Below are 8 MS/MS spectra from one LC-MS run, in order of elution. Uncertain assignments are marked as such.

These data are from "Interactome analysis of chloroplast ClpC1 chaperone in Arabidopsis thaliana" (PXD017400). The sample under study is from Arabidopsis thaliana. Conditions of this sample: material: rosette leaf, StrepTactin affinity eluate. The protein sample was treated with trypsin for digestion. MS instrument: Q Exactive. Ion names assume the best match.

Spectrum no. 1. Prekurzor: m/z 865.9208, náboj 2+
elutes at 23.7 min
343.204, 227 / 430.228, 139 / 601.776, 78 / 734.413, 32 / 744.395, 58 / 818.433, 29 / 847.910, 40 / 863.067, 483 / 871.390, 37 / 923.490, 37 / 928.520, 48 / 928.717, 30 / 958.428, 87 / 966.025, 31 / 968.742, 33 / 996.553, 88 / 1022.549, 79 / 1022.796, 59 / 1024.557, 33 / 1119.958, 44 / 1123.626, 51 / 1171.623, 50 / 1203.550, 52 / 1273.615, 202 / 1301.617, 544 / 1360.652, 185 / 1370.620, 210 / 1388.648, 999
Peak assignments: b14+ 1388.65, b13+ 1301.62, y4+ 343.20, b14-H2O+ 1370.62, a13+ 1273.62, a14+ 1360.65, y5+ 430.23, b10+ 958.43, b12++ 601.78, b9+ 871.39
Plausible peptides:
  SGPDSDGRVSPFVSPGVA (90%)
Modifications: none; Specificity: one end was not made by the enzyme; Order not fixed by the main ion series: S1-V9, P11-F12, P15-A18

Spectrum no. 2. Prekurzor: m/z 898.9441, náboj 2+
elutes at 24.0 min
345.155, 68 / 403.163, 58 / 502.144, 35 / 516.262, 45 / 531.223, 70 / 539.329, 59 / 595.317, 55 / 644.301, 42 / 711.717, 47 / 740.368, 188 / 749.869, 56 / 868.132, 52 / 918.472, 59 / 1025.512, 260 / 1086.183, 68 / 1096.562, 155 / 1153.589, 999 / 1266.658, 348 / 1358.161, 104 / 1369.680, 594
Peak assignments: y10+ 1153.59, y12+ 1369.68, y11+ 1266.66, y8+ 1025.51, y13-H2O++ 740.37, y9+ 1096.56, b5+ 531.22, LQC internal 345.16, y4+ 595.32, b6+ 644.30
Plausible peptides:
  GELQCIGATTLDEYRK (45%)
  GELQCIGATTIDEYRK (45%)
The I/L forms fit the peaks equally well.

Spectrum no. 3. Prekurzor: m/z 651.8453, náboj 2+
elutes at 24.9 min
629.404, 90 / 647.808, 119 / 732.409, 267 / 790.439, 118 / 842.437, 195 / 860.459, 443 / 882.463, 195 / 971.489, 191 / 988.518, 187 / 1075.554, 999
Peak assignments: y10+ 1075.55, y8+ 860.46, y7+ 732.41, y9-NH3+ 971.49, y9+ 988.52, y6+ 629.40
Plausible peptides:
  NLSQQCLNALAK (90%)
Modifications: none; Order not fixed by the main ion series: N1-L2, L7-K12

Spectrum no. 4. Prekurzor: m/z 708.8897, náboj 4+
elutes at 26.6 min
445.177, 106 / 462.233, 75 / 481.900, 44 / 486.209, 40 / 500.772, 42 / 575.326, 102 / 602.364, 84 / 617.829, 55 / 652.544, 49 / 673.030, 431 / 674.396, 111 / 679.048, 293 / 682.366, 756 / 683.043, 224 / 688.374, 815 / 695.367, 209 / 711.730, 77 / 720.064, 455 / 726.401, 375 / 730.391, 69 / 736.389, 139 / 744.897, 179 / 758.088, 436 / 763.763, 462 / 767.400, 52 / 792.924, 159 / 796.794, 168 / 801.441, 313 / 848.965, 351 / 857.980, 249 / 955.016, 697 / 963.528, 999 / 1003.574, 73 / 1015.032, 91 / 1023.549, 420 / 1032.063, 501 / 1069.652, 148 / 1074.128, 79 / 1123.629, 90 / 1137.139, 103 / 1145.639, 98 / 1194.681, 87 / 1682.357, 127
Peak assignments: b16++ 963.53, b17+++ 688.37, b16-NH3++ 955.02, b17++ 1032.06, b19+++ 763.76, b17-NH3++ 1023.55, b14-H2O++ 848.97, b13++ 801.44, b14++ 857.98, b11++ 695.37, b12++ 744.90, b20+++ 796.79, b13-NH3++ 792.92, b12-NH3++ 736.39, PNHILV internal 674.40, PNHIL internal 575.33, b20++ 1194.68, b10-H2O++ 617.83
Plausible peptides:
  QLEDLQIQRQHVIIPNHILVPEAE (85%)
Modifications: none; Specificity: one end was not made by the enzyme; Order not fixed by the main ion series: Q1-H11, P15-N16, P21-E24

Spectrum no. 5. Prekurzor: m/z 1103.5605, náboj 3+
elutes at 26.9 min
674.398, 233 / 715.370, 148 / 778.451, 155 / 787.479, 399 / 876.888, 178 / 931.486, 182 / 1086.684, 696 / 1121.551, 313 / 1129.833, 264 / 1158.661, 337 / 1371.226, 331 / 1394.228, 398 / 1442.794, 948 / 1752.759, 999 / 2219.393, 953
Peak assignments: b16+ 1752.76, y14+ 1442.79, y7+ 787.48, y26++ 1394.23, y11+ 1158.66, y6+ 674.40, b16++ 876.89, y15++ 778.45
Plausible peptides:
  GC[Carbamidomethyl]GFVQFANRQSAEEAIGNLNGTVIGKNTVR at M+1 (60%)

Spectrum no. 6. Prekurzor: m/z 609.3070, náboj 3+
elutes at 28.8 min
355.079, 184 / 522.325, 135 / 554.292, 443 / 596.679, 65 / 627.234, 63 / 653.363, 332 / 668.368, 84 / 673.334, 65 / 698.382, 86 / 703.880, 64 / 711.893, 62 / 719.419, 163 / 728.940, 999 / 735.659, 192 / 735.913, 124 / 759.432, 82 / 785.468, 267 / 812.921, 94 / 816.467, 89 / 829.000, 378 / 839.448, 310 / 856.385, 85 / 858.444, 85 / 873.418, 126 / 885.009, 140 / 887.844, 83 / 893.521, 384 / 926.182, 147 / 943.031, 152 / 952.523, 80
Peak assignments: y5+ 554.29, y6+ 653.36, y7+ 839.45, y15++ 812.92, y12++ 698.38, b10-H2O+ 856.39, y8+ 952.52, b8-H2O+ 627.23
Plausible peptides:
  GGSGGDDVKTLWVGDLLH (90%)
Modifications: none; Specificity: one end was not made by the enzyme; Order not fixed by the main ion series: G1-S3, G4-D6, D7-T10, G14-H18

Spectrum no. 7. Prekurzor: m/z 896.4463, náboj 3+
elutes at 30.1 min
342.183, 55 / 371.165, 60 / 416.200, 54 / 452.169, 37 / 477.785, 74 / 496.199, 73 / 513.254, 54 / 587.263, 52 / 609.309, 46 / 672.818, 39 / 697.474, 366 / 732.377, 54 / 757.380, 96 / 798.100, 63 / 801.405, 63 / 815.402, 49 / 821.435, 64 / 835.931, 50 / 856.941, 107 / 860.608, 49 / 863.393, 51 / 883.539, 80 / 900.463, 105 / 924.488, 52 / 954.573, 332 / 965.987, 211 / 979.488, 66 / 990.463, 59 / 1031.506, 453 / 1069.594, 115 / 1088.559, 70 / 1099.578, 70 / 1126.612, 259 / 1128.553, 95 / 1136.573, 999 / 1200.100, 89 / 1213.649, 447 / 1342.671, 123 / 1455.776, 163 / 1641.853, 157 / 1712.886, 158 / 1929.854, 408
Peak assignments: y22++ 1136.57, y20++ 1031.51, y12+ 1213.65, y6+ 697.47, y9+ 954.57, y11+ 1126.61, y19++ 965.99, y14+ 1455.78, y17+ 1712.89, y16+ 1641.85, y13+ 1342.67, y10+ 1069.59, y17++ 856.94, y18++ 900.46, b7+ 757.38, y8+ 883.54, y9++ 477.79, y16++ 821.44, PIM internal 342.18, b5+ 513.25, b4+ 416.20, b6-NH3+ 609.31
Plausible peptides:
  MGINPIMMSAGELESGN[Deamidated]AGEPAKLIR (99%)
Modifications: deamidation on N17; Order not fixed by the main ion series: M1-N4, G11-E12, G19-E20, P21-R26

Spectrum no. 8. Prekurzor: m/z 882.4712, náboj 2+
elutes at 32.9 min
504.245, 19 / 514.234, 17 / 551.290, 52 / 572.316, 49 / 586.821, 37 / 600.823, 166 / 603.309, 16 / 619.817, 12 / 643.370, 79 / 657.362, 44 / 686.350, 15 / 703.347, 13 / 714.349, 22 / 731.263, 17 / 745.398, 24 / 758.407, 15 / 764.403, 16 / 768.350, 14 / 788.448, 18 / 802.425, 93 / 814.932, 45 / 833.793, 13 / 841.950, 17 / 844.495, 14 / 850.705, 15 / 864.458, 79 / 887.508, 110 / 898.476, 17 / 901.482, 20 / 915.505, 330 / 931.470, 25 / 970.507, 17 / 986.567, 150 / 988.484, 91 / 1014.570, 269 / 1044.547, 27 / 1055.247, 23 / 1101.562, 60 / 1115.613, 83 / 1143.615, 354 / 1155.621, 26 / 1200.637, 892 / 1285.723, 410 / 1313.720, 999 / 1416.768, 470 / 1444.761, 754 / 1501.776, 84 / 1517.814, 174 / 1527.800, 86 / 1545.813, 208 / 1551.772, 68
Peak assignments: b12+ 1313.72, b11+ 1200.64, b13+ 1444.76, a13+ 1416.77, a12+ 1285.72, b10+ 1143.62, b8+ 915.51, b9+ 1014.57, b14+ 1545.81, a14+ 1517.81, b11++ 600.82, a8+ 887.51, b7+ 802.43, b14-H2O+ 1527.80, a10+ 1115.61, y14+ 1551.77, b10++ 572.32, b15-H2O++ 814.93, b12++ 657.36, b6+ 745.40, b8-NH3+ 898.48, b14-H2O++ 764.40
Plausible peptides:
  VINDRFGIVEGLMTTV (99%)
Modifications: none; Specificity: one end was not made by the enzyme; Order not fixed by the main ion series: V1-I2, N3-F6, T15-V16